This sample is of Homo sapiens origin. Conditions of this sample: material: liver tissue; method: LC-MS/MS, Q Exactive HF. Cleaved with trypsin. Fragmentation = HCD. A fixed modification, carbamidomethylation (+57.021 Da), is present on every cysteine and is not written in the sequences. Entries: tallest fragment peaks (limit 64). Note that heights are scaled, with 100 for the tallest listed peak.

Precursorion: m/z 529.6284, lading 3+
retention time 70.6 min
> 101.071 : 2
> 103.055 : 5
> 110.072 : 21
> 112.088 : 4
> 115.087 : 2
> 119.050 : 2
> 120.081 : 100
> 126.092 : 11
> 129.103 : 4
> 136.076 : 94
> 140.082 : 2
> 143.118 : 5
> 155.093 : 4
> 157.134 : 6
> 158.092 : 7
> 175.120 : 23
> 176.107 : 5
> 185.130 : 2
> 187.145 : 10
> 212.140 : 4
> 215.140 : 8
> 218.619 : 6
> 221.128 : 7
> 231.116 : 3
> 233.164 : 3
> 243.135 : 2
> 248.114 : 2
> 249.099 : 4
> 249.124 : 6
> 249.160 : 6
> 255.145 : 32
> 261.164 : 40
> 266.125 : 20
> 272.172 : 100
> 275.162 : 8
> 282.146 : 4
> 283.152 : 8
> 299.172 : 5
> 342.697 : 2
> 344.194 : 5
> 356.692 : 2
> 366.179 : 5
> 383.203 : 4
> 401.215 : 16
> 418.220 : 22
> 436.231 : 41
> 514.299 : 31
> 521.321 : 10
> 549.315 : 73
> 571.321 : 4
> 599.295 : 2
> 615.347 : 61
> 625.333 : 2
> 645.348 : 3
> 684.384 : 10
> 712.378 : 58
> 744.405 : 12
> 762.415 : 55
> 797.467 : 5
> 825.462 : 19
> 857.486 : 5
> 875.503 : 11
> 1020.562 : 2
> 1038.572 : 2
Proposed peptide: HQK[Acetyl]IYLFTLEPR, probability 80%; [Acetyl]-HQKIYLFTLEPR, probability 20%
The peaks do not settle the modification site.
Protein match: Arylamine N-acetyltransferase 2 (NAT2, P11245)
Position in protein: 186-197
Identified fragments, taking the likeliest candidate: y1 (175.120) | y2 (272.172) | y3 (401.215) | y4 (514.299) | y5 (615.347) | y6 (762.415) | y7 (875.503) | y8 (1038.572) | b2 (266.125) | b3 (436.231) | b3(2+) (218.619) | b4 (549.315) | b4(2+) (275.162) | b5 (712.378) | b5(2+) (356.692) | b6 (825.462) | y1-NH3 (158.092) | y2-NH3 (255.145) | y3-H2O (383.203) | y5-H2O(2+) (299.172) | y6-H2O (744.405) | y7-H2O (857.486) | y8-H2O (1020.562) | b2-H2O (248.114) | b2-NH3 (249.099) | b3-H2O (418.220) | a4 (521.321) | a5 (684.384) | a6 (797.467) | internal TL-CO (187.145) | internal TL (215.140) | internal FT-CO (221.128) | internal LE (243.135) | internal FT (249.124) | immonium Q (101.071) | immonium H (110.072) | immonium R-NH3 (112.088) | immonium F (120.081) | immonium K(ac)-NH3 (126.092) | immonium Y (136.076) | immonium K(ac) (143.118)